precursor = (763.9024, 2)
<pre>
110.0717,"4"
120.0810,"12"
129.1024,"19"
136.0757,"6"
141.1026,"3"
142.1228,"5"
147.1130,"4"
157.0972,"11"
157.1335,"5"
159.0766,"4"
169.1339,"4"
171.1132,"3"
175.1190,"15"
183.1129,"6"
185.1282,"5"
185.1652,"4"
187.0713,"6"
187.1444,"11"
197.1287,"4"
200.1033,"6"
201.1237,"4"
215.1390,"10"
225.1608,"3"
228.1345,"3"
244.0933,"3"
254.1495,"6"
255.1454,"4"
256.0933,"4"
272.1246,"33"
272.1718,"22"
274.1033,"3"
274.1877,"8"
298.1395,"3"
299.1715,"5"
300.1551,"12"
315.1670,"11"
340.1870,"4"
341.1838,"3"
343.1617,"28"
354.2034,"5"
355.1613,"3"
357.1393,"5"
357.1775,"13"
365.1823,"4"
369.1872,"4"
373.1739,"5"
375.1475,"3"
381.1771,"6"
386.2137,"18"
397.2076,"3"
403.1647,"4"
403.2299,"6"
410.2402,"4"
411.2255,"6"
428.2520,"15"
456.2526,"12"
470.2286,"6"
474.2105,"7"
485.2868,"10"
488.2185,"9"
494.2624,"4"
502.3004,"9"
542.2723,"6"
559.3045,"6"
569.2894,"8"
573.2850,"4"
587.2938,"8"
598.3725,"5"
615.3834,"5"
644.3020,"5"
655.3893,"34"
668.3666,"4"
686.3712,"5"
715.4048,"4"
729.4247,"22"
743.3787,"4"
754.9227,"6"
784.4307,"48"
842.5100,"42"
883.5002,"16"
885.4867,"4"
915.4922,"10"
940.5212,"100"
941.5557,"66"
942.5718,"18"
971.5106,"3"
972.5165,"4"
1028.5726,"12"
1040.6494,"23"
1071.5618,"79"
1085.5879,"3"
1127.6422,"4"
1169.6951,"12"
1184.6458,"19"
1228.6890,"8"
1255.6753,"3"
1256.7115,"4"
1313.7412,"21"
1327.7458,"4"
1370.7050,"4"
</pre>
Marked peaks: y9 = 940.5212; y10 = 1071.5618; y7 = 784.4307; y6 = 655.3893; b3 = 272.1246; b4 = 343.1617; y2 = 272.1718; a2 = 129.1024; y11 = 1184.6458; y3 = 386.2137; y8 = 883.5002; y1 = 175.1190; int(DAL) = 300.1551; b2 = 157.0972; a4 = 315.1670; y4 = 485.2868; int(DA) = 187.0713; int(AL) = 185.1282; b7 = 644.3020; y5 = 598.3725; int(AL-CO) = 157.1335; y13 = 1370.7050; y3-NH3 = 369.1872; b8 = 743.3787; int(DA-CO) = 159.0766; y2-NH3 = 255.1454; y12 = 1255.6753; int(GL) = 171.1132
Assignment: GVDALMGVEGLVNPR [0.99]
Precursor error: -1.3 ppm
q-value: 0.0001
Order not shown by the fragments: G1-V2
Probable co-eluting peptide: LTGSEVVINIVEVR, 2+, precursor 764.44. Ions: b2 = 215.1390; y2 = 274.1877; y3 = 403.2299; y4 = 502.3004; y5 = 615.3834; b7 = 686.3712; y6 = 729.4247; y7 = 842.5100; y9 = 1040.6494; y10 = 1169.6951; y12 = 1313.7412

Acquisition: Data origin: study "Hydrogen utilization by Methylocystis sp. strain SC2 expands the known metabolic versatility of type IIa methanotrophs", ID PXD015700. The sample is from Methylocystis hydrogenophila. Conditions of this sample: strain: SC2; material: cells. The enzyme used for digestion was trypsin. Instrument of acquisition: Q Exactive.